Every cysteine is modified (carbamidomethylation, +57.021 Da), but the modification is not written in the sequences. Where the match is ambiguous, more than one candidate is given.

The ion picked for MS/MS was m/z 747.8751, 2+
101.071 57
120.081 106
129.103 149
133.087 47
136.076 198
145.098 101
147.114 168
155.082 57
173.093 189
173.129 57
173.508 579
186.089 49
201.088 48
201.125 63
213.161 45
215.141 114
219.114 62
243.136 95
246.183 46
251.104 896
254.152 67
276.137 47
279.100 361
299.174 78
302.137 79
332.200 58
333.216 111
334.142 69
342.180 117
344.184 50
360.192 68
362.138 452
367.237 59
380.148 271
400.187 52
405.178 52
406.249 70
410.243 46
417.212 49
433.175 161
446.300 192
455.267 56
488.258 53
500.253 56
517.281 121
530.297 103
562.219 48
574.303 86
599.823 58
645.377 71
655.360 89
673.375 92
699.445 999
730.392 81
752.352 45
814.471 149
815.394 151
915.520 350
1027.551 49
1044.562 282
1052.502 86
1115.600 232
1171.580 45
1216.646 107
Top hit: DYTAETDPGVLSVK
Reliability: 99%
Calculated monoisotopic mass: 1493.7250 Da; Matched intensity: 66%; Bonds covered: 10 of 13; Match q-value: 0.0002; From protein: Transaldolase NQM1 (NQM1, P53228); Species: Saccharomyces cerevisiae; Order not shown by the fragments: D1-Y2, P8-V10
Peak annotations:
  699.445 y(7)
  251.104 a(2)
  362.138 b(3)-H2O
  279.100 b(2)
  915.520 y(9)
  1044.562 y(10)
  380.148 b(3)
  1115.600 y(11)
  136.076 Y immonium
  446.300 y(4)
  173.093 TA internal
  147.114 y(1)
  433.175 b(4)-H2O
  814.471 y(8)
  129.103 y(1)-H2O
  333.216 y(3)
  1216.646 y(12)
  145.098 TA-CO internal
  302.137 TAE internal
  254.152 PGV internal
  201.125 LS internal
  367.237 PGVL internal
  599.823 y(12)-H2O^2
  173.129 LS-CO internal
  155.082 PG internal
  562.219 b(5)-H2O
  201.088 AE internal
  246.183 y(2)
  213.161 VL internal

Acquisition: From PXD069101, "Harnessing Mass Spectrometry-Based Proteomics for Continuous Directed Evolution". The specimen is from Saccharomyces cerevisiae. Experimental condition: method: nano C18 LC, Orbitrap Fusion DDA, label-free. Enzyme used for proteolysis: trypsin. Fragmentation was done with HCD.